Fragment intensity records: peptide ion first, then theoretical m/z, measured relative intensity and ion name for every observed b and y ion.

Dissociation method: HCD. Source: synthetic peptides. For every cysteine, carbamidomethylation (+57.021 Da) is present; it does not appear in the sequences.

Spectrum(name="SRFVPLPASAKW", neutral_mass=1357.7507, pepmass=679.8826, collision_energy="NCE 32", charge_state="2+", mz=[205.097,244.140,333.192,350.711,391.209,399.237,404.229,434.756,435.248,478.272,490.277,491.261,562.298,577.838,587.330,659.351,700.414,797.467,868.504,869.488,955.536,968.556,1026.573,1115.625,1154.668], RelativeIntensity=[6.0,5.0,36.0,2.0,4.0,13.0,5.0,7.0,2.0,4.0,27.0,8.0,1.0,2.0,7.0,16.0,100.0,2.0,28.0,14.0,34.0,2.0,76.0,1.0,10.0], assignment=["y1","b2","y2","b6^2","b3","b7^2","y3","b8^2","y8^2","b9^2","b4","y4","y5","b11^2","b5","y6","b6","b7","b8","y8","b9","y9","b10","y10","b11"])

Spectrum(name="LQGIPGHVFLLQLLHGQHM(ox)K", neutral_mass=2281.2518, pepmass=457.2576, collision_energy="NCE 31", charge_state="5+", mz=[147.113,242.150,294.148,299.171,352.198,377.177,401.732,412.255,431.207,433.719,475.266,490.261,531.808,554.290,572.984,610.832,616.287,624.342,667.374,740.908,753.346,802.457,866.430,949.525], RelativeIntensity=[31.0,100.0,31.0,44.0,17.0,59.0,32.0,13.0,13.0,23.0,36.0,36.0,5.0,27.0,8.0,23.0,49.0,20.0,14.0,16.0,42.0,25.0,21.0,21.0], assignment=["y1","b2","y2","b3","b7^2","y6^2","b8^2","b4","y3","y7^2","b9^2","y8^2","b10^2","y9^2","y14^3","y10^2","y5","y16^3","y11^2","y12^2","y6","b8","y7","b9"])

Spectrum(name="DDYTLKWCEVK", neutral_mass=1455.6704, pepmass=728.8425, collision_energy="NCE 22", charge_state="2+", mz=[147.113,231.061,246.181,375.224,394.124,481.760,495.172,532.284,535.254,606.255,608.256,613.816,655.790,671.329,721.334,736.351,849.429,922.430,962.513,1063.560,1082.461,1211.504,1226.624,1310.572], RelativeIntensity=[23.0,4.0,37.0,4.0,11.0,1.0,18.0,13.0,12.0,3.0,11.0,100.0,2.0,40.0,45.0,4.0,28.0,6.0,12.0,9.0,2.0,22.0,2.0,12.0], assignment=["y1","b2","y2","y3","b3","y7^2","b4","y8^2","y4","b9^2","b5","y9^2","b10^2","y10^2","y5","b6","y6","b7","y7","y8","b8","b9","y9","b10"])

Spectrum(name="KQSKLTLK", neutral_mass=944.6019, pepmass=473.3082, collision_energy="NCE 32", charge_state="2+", mz=[147.113,257.161,260.197,344.193,361.245,400.255,409.261,472.288,474.329,585.372,602.424,686.420,689.456,799.504,817.514], RelativeIntensity=[100.0,9.6,26.9,5.8,23.1,9.6,5.8,5.8,9.6,7.7,9.6,7.7,84.6,36.5,69.2], assignment=["y1","b2","y2","b3","y3","b7^2","y7^2","b4","y4","b5","y5","b6","y6","b7","y7"])

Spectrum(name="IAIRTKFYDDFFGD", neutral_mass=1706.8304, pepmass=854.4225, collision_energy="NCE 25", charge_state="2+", mz=[185.128,338.135,454.314,485.203,554.811,600.230,612.325,683.456,685.859,759.393,787.904,830.525,878.320,993.588,1025.389,1108.615,1223.642,1370.710], RelativeIntensity=[15.0,28.0,8.0,11.0,13.0,10.0,42.0,25.0,82.0,100.0,32.0,22.0,7.0,25.0,7.0,26.0,27.0,21.0], assignment=["b2","y3","b4","y4","b9^2","y5","b10^2","b6","b11^2","b12^2","b13^2","b7","y7","b8","y8","b9","b10","b11"])

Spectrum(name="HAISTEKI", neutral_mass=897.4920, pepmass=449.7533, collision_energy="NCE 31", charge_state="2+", mz=[132.102,209.103,260.197,322.187,409.219,577.319,639.310,690.403,761.440], RelativeIntensity=[12.0,100.0,33.0,35.0,11.0,14.0,38.0,13.0,18.0], assignment=["y1","b2","y2","b3","b4","y5","b6","y6","y7"])

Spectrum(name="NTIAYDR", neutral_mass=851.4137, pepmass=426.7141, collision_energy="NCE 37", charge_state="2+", mz=[175.119,216.098,290.146,329.182,453.209,524.246,637.330,738.378], RelativeIntensity=[79.0,19.0,10.0,2.0,25.0,100.0,44.0,4.0], assignment=["y1","b2","y2","b3","y3","y4","y5","y6"])